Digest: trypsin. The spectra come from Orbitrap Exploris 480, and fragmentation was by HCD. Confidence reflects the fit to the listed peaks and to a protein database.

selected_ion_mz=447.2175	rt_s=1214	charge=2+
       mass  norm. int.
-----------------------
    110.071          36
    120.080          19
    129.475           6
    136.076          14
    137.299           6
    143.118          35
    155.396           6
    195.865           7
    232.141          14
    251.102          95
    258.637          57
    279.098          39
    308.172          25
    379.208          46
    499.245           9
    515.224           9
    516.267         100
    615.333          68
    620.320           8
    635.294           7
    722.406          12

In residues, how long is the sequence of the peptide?
Length: 7 residues.

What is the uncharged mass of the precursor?
892.420 Da; that is (m/z − 1.00728) times 2.

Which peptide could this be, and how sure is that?
DYVHFGR (probable, 95%)

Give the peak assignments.
imm. H	110.071
imm. F	120.080
imm. Y	136.076
y(2)	232.141
a(2)	251.102
y(4)++	258.637
b(2)	279.098
y(5)++	308.172
y(3)	379.208
y(4)-NH3	499.245
b(4)	515.224
y(4)	516.267
y(5)	615.333

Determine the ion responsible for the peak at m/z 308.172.
The signal at m/z 308.172 is annotated y(5)++: the last 5 residues (VHFGR), charge 2+.